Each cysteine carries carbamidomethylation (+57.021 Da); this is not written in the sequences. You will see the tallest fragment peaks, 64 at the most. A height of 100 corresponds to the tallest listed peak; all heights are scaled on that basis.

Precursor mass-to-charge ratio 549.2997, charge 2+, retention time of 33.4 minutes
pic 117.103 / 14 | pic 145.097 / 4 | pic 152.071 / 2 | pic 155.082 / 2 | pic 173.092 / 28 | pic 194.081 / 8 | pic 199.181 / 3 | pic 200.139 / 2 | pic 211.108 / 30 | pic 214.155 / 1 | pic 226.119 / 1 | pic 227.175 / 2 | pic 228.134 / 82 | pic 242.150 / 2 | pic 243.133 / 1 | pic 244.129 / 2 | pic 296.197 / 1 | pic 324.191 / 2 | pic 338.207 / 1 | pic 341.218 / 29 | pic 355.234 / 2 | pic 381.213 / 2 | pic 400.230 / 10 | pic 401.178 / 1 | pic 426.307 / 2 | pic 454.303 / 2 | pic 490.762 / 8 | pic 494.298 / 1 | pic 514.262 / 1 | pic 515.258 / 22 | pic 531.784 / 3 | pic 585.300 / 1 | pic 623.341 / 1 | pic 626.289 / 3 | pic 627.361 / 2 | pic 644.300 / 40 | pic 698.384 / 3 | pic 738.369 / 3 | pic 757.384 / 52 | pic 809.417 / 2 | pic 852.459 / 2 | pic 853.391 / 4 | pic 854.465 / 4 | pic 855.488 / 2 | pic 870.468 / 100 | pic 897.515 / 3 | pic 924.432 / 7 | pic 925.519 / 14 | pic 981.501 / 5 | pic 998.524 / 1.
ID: VQLLEDRAPG 99%
Modified residues: none
Molecular formula: C47H80N14O16
Theoretical neutral mass: 1096.5877 Da
Measured neutral mass: 1096.585 Da
Residues the ladder does not order: P9-G10
Explained peaks:
y2-H2O 155.082
y2 173.092
internal-LL-CO 199.181
a2 200.139
b2-NH3 211.108
internal-QL-CO 214.155
y3-H2O 226.119
internal-LL 227.175
b2 228.134
internal-QL 242.150
internal-LE 243.133
y3 244.129
b3-NH3 324.191
b3 341.218
internal-QLL 355.234
y4 400.230
internal-EDR 401.178
a4 426.307
b4 454.303
y9-H2O^2 490.762
internal-LEDR 514.262
y5 515.258
y6-H2O 626.289
y6 644.300
y7 757.384
y8-H2O 852.459
b7 854.465
y8 870.468
a8 897.515
b8 925.519
y9-NH3 981.501
y9 998.524

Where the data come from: Species sampled: Homo sapiens. The spectra were recorded with HCD fragmentation.